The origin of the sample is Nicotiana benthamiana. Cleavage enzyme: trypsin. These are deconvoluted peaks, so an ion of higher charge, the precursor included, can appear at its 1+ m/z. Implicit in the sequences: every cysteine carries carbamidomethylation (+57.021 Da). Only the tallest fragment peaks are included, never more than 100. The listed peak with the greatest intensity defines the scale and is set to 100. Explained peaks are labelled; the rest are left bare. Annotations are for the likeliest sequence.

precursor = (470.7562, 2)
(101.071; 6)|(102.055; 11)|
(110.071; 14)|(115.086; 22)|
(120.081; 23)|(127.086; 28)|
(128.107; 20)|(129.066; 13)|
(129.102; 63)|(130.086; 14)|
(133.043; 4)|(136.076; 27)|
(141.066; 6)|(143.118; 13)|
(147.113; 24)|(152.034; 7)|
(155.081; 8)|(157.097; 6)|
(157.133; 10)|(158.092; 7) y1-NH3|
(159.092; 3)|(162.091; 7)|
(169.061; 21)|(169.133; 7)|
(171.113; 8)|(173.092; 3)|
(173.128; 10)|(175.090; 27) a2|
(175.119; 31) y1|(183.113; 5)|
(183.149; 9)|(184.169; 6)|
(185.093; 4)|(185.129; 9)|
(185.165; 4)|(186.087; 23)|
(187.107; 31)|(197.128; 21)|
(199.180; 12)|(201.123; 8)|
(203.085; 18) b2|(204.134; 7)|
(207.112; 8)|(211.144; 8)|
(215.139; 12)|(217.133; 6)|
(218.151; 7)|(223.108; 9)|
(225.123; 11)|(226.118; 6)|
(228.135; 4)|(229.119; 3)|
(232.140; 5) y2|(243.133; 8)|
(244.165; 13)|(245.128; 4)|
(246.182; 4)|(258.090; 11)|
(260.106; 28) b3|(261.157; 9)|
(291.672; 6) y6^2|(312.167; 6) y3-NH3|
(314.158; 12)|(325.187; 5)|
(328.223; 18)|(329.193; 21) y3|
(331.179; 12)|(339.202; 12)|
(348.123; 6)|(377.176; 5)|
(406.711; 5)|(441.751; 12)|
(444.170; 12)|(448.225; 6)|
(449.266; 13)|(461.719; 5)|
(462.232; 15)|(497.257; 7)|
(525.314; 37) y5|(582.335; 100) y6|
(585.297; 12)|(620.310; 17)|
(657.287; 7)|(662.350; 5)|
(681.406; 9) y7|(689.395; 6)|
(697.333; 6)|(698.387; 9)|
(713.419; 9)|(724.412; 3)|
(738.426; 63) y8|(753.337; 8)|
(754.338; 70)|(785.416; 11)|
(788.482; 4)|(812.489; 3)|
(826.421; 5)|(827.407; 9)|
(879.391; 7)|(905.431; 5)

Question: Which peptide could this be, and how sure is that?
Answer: AMGVGPVPGR (99%)

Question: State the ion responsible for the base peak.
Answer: The ion y6 gives the peak at m/z 582.335; it corresponds to the last 6 residues (GPVPGR), charge 1+.